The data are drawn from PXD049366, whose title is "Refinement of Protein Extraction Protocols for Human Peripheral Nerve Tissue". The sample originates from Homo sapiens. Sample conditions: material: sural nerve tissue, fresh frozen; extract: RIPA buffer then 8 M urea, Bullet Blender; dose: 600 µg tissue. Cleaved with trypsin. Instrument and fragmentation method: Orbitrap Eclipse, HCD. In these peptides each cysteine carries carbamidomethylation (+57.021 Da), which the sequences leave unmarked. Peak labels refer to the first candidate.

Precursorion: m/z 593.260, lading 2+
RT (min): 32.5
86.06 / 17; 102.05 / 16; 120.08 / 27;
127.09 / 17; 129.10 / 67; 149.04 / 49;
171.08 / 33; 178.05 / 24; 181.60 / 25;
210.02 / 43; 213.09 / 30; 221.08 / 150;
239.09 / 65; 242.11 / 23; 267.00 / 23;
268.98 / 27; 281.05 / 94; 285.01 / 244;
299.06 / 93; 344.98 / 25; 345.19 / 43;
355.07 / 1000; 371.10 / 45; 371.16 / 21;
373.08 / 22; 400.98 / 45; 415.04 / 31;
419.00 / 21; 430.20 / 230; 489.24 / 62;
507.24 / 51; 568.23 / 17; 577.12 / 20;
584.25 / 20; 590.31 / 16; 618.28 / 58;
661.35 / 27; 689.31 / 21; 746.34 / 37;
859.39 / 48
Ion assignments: 489.24 (y4) | 618.28 (y5) | 568.23 (b5) | 584.25 (precursor-H2O²⁺) | 102.05 (imm E)
Peptide call: (pyro)-QQAQEENEAR 0.60
Neutral mass: 1184.505 Da